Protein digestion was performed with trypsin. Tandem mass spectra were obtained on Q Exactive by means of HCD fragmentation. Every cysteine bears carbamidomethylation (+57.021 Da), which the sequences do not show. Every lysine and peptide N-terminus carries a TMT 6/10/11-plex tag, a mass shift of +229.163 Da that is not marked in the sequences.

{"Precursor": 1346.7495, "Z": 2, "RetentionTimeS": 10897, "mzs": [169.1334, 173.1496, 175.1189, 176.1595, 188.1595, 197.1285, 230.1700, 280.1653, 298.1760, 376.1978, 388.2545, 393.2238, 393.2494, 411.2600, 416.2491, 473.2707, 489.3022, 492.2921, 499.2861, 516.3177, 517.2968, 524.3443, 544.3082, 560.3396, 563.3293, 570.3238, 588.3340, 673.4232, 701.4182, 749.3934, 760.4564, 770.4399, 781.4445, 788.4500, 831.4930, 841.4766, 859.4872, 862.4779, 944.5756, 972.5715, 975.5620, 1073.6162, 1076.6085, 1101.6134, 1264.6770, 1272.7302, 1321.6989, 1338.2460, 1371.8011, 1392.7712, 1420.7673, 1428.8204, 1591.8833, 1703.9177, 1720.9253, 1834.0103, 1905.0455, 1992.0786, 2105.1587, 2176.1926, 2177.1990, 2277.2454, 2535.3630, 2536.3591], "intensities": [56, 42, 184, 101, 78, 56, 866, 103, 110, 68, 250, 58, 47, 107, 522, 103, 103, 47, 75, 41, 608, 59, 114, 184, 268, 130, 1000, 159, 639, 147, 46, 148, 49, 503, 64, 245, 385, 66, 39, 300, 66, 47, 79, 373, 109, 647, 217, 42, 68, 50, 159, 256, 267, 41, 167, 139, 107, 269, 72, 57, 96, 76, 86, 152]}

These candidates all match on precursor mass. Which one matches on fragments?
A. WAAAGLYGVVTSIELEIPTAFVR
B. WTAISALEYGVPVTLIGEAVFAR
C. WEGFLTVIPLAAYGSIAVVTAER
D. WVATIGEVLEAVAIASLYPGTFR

The answer is B. Count the b and y ions that match: 4 for A, 30 for B, 8 for C and 3 for D.

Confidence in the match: very strong
Fragment ions:
b3: 588.3340
cleaved tag: 230.1700
y12: 1272.7302
b4: 701.4182
b2: 517.2968
b1: 416.2491
b5: 788.4500
b6: 859.4872
b8: 1101.6134
b7: 972.5715
y19: 1992.0786
y5: 563.3293
y15: 1591.8833
y14: 1428.8204
a1: 388.2545
b6-18: 841.4766
b10: 1321.6989
y1: 175.1189
a3: 560.3396
y16: 1720.9253
b11: 1420.7673
a4: 673.4232
b5-18: 770.4399
y7: 749.3934
y17: 1834.0103
b3-18: 570.3238
int PVT: 298.1760
b9: 1264.6770
int PVTL: 411.2600
y18: 1905.0455
int PVT-18: 280.1653
a2: 489.3022
y21 M+1: 2177.1990
y10: 1076.6085
y22: 2277.2454
b2-18: 499.2861
y20: 2105.1587
y13: 1371.8011
y3-17: 376.1978
y8: 862.4779
y9: 975.5620
a6: 831.4930
int PVTLI: 524.3443
y3: 393.2238
y21: 2176.1926
int VP: 197.1285
int VP-28: 169.1334
a11: 1392.7712
a8: 1073.6162
y4: 492.2921
a5: 760.4564
p-17^2: 1338.2460
a7: 944.5756